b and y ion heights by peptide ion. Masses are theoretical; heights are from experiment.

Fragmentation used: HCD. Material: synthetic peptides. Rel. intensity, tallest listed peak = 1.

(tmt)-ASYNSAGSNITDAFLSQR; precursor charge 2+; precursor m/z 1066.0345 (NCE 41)
175.119/0.39 [y1];
301.207/0.43 [b1];
303.178/0.10 [y2];
388.239/0.45 [b2];
390.210/0.12 [y3];
503.294/0.08 [y4];
551.303/0.22 [b3];
650.362/0.05 [y5];
665.346/0.25 [b4];
721.399/1.00 [y6];
752.378/0.23 [b5];
823.415/0.09 [b6];
836.426/0.08 [y7];
880.436/0.05 [b7];
937.474/0.05 [y8];
967.468/0.07 [b8];
1081.511/0.21 [b9]

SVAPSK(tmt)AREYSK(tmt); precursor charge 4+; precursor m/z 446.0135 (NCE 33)
187.108/0.15 [b2];
258.145/0.02 [b3];
376.276/0.03 [y1];
463.308/0.01 [y2];
476.285/0.12 [y8(3+)];
491.780/0.02 [y6(2+)];
508.636/0.73 [y9(3+)];
532.315/1.00 [y10(3+)];
565.338/0.02 [y11(3+)];
626.371/0.01 [y3];
755.414/0.01 [y4]

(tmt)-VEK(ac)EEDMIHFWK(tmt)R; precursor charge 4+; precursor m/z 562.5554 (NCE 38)
175.119/0.19 [y1];
266.692/0.02 [y2(2+)];
314.697/0.14 [b3(2+)];
329.239/0.33 [b1];
334.866/0.18 [y5(3+)];
359.732/0.10 [y3(2+)];
372.561/0.03 [y6(3+)];
379.218/0.05 [b4(2+)];
416.241/0.03 [y7(3+)];
433.266/0.32 [y4(2+)];
443.740/0.01 [b5(2+)];
454.583/0.04 [y8(3+)];
458.281/0.57 [b2];
501.795/1.00 [y5(2+)];
532.377/0.02 [y2];
558.337/0.59 [y6(2+)];
623.858/0.66 [y7(2+)];
628.387/0.61 [b3];
681.371/0.78 [y8(2+)];
718.456/0.05 [y3];
745.892/0.55 [y9(2+)];
757.429/0.28 [b4];
810.414/0.19 [y10(2+)];
865.525/0.07 [y4];
886.472/0.03 [b5];
1001.499/0.13 [b6];
1132.539/0.03 [b7]

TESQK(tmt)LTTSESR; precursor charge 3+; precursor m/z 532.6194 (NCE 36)
175.119/0.14 [y1];
231.098/0.49 [b2];
262.151/0.33 [y2];
290.140/0.01 [y5(2+)];
318.130/0.07 [b3];
391.194/0.04 [y3];
402.227/0.07 [b5(2+)];
446.188/0.01 [b4];
478.226/0.18 [y4];
575.835/0.39 [y8(2+)];
579.273/0.57 [y5];
639.864/0.20 [y9(2+)];
680.321/0.71 [y6];
683.380/1.00 [y10(2+)];
747.902/0.08 [y11(2+)];
793.405/0.39 [y7];
803.446/0.03 [b5];
1017.578/0.01 [b7]